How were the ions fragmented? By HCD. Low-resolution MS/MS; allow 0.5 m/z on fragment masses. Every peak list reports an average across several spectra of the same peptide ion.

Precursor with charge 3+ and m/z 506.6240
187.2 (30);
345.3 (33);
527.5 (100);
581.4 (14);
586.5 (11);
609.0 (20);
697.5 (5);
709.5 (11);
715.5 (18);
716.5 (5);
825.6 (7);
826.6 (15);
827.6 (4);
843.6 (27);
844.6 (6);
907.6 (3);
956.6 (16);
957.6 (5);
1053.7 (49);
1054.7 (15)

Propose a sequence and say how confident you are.
* ITSYPLQELKPTK - high

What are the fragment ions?
m/z 345.3: y3
m/z 586.5: y5
m/z 715.5: y6
m/z 843.6: y7
m/z 956.6: y8
m/z 1053.7: y9
m/z 527.5: y9^2+
m/z 609.0: y10^2+
m/z 697.5: y6-18
m/z 825.6: y7-18
m/z 826.6: y7-17
m/z 187.2: a2
m/z 716.5: y6 isotope
m/z 827.6: y7-17 isotope
m/z 844.6: y7 isotope
m/z 957.6: y8 isotope
m/z 1054.7: y9 isotope

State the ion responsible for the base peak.
The ion at m/z 527.5 is y9^2+, corresponding to the last 9 residues (PLQELKPTK), charge 2+.

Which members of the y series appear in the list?
y3, y5, y6, y7, y8, y9 and y10.